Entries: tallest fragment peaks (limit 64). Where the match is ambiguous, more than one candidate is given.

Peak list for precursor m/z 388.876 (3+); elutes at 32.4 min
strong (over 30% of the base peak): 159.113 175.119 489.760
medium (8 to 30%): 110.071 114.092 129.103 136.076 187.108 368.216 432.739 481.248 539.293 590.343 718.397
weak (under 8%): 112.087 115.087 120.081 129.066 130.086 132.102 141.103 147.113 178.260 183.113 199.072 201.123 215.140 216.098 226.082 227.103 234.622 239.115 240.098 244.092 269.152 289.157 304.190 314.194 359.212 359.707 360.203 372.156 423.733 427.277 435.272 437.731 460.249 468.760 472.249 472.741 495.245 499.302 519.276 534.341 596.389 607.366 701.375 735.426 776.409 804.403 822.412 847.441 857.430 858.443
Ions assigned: y1 = 175.119, y4 = 607.366, y4²⁺ = 304.190, y5 = 735.426, y5²⁺ = 368.216, y6²⁺ = 432.739, y7²⁺ = 489.760, y8²⁺ = 539.293, b2 = 187.108, y2-NH3 = 314.194, y3-NH3 = 427.277, y4-NH3 = 590.343, y5-NH3 = 718.397, y5-NH3²⁺ = 359.707, y6-NH3 = 847.441, y6-H2O²⁺ = 423.733, y7-NH3²⁺ = 481.248, a2 = 159.113, internal-NE-CO = 216.098, internal-NE-H2O = 226.082, internal-NE = 244.092, R-NH3 immonium = 112.087, Y immonium = 136.076
Top candidate: SVNEQYIRR (0.99)
Modifications: none | Monoisotopic mass: 1163.6047 Da | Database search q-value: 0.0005 | Neutral mass: 1163.606 Da

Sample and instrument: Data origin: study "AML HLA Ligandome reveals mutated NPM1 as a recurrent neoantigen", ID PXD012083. Organism of origin: Homo sapiens. Cell lysis, HLA class I capture with W6/32 or HLA-DR capture with L243 on Protein A Sepharose, acetic acid elution, MWCO filtration, C18 StageTip desalting; nanoLC-MS/MS on in-house C18 columns, Orbitrap Elite (patients) or Fusion Lumos (cell lines). The sample: clinical group: acute myeloid leukemia; extract: HLA-bound peptides (immunoprecipitation). Protease treatment was omitted before the peptides were measured. Fragmented using HCD.